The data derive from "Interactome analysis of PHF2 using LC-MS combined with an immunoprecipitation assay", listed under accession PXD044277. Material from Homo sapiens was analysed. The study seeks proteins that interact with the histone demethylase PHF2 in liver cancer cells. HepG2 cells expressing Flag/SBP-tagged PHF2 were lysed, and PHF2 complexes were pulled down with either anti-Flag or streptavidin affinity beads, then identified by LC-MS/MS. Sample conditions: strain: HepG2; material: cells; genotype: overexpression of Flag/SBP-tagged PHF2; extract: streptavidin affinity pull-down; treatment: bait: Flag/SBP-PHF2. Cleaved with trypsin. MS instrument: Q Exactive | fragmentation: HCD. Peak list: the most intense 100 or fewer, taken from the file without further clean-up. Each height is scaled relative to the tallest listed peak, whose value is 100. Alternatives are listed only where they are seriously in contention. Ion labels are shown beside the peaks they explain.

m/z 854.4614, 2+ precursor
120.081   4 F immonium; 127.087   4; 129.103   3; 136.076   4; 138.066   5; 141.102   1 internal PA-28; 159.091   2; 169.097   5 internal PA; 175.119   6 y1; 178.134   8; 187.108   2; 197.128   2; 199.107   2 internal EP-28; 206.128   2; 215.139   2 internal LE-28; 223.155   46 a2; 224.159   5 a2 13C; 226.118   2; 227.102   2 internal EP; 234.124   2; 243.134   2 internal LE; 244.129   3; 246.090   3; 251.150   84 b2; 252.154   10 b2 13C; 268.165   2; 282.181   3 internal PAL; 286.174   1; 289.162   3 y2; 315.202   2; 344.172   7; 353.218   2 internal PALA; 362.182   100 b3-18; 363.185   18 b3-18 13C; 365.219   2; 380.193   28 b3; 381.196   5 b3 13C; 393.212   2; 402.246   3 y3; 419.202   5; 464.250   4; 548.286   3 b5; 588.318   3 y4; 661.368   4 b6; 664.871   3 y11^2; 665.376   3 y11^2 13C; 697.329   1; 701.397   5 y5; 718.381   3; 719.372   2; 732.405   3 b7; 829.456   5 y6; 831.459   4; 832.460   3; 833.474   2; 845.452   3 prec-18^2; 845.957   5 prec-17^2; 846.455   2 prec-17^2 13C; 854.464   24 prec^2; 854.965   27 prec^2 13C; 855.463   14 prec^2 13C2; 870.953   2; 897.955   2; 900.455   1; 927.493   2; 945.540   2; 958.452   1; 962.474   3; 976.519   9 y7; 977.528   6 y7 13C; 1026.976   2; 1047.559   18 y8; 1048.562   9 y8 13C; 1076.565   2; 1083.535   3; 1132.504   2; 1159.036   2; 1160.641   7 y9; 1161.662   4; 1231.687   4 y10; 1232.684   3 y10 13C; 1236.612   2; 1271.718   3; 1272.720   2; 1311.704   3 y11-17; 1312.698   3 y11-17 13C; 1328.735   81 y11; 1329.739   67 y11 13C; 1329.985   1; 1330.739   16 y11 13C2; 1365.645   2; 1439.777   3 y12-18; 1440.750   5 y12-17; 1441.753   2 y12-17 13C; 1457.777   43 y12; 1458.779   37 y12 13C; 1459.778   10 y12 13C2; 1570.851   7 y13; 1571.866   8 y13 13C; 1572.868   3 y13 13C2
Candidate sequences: {"HLEPALAFQLE[Carbamidomethyl]LNR": "90%"}
Elemental formula: C77H122N22O22; Share of listed intensity explained: 87%; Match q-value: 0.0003; Neutral mass: 1706.908 Da